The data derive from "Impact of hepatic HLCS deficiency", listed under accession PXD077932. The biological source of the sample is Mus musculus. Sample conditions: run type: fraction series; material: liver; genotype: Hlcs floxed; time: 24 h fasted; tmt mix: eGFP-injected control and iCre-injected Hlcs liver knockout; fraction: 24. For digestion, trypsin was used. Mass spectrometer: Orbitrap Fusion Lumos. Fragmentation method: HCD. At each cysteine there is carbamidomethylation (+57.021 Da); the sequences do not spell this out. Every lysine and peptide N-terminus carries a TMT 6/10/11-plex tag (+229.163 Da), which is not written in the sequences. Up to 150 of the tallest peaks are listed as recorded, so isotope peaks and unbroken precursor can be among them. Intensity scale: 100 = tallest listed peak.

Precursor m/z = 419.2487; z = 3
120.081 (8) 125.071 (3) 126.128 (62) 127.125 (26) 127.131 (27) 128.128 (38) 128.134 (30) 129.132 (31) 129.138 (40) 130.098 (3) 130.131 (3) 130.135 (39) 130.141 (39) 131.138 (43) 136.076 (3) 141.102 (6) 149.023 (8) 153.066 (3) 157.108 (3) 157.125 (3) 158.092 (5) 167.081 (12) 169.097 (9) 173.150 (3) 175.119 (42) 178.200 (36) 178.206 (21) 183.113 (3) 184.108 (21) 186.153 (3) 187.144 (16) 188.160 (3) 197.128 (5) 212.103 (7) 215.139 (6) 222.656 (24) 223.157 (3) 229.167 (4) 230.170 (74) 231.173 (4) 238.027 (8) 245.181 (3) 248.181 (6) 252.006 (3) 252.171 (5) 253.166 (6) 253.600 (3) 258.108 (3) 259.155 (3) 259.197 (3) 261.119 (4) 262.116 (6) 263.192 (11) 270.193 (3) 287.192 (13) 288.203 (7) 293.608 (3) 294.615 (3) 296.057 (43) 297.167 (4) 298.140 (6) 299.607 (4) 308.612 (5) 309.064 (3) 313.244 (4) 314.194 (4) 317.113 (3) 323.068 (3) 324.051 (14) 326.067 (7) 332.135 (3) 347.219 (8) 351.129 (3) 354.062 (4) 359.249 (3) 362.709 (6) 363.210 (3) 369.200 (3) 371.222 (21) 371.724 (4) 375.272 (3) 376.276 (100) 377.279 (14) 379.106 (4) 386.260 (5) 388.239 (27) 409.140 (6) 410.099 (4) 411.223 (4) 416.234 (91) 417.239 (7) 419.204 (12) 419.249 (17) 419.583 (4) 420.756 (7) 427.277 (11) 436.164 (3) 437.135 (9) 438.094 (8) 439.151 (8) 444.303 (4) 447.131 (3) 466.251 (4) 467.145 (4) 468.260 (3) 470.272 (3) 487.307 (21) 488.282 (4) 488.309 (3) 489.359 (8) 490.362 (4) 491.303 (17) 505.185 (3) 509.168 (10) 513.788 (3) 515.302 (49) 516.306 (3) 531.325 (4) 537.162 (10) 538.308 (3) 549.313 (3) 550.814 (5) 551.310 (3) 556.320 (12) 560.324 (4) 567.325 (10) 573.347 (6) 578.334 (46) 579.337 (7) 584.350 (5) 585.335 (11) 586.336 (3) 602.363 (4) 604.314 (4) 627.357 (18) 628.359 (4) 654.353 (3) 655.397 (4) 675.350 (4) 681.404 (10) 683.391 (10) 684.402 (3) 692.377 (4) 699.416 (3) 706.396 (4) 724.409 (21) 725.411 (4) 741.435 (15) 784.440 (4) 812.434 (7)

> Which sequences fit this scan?
1. GEVPAELRR 99%

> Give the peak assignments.
reporter 126.128, reporter 127.125, reporter 127.131, reporter 128.128, reporter 128.134, reporter 129.132, reporter 129.138, reporter 130.131, reporter 130.135, reporter 130.141, reporter 131.138, y1-H2O 157.108, y1-NH3 158.092, y1 175.119, y3++ 222.656, y3++ isotope 223.157, intact tag 230.170, intact tag isotope 231.173, a1 259.197, b1 287.192, int(PAE) 298.140, y2-NH3 314.194, y6-NH3++ 362.709, y6-NH3++ isotope 363.210, y6++ 371.222, y6++ isotope 371.724, a2 388.239, int(PAEL) 411.223, b2 416.234, b2 isotope 417.239, prec+++ 419.249, prec+++ isotope 419.583, y3-NH3 427.277, y3 444.303, int(AELR) 470.272, a3 487.307, a3 isotope 488.309, b3 515.302, b3 isotope 516.306, y4-NH3 556.320, int(PAELR) 567.325, y4 573.347, y5-NH3 627.357, y5-NH3 isotope 628.359, a5 655.397, b5 683.391, y6-NH3 724.409, y6-NH3 isotope 725.411, y6 741.435, a6 784.440, b6 812.434

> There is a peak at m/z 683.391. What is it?
The signal at m/z 683.391 corresponds to b5, namely the first 5 residues (GEVPA), charge 1+.